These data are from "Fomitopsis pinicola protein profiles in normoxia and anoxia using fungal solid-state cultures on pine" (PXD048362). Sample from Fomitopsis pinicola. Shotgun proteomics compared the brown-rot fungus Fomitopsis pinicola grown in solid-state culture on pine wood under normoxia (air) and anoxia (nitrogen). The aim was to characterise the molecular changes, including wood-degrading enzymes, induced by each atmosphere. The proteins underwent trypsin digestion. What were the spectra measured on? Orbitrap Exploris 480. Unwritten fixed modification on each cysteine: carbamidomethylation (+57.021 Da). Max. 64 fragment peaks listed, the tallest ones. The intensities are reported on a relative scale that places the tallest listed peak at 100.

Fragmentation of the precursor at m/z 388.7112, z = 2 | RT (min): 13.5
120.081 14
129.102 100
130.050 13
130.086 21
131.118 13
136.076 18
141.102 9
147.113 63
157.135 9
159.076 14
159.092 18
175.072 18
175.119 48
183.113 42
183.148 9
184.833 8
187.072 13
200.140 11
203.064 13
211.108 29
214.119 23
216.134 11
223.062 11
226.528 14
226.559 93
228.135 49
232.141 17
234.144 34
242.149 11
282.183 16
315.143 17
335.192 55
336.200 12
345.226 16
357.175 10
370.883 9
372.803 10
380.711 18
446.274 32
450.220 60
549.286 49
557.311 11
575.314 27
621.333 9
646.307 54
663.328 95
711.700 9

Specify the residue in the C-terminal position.
That is lysine (K).

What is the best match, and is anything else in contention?
LNVDTSK
Posterior probability: 0.99

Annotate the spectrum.
129.102: y1-18
130.086: y1-17
147.113: y1
200.140: a2
211.108: b2-17
214.119: NV internal
216.134: y2-18
228.135: b2
234.144: y2
335.192: y3
450.220: y4
549.286: y5
646.307: y6-17
663.328: y6

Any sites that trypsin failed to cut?
No, none.

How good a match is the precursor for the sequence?
Compared with the calculated m/z (388.7111), the error amounts to +0.3 ppm.

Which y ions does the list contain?
y1, y2, y3, y4, y5 and y6.

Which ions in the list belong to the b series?
b2.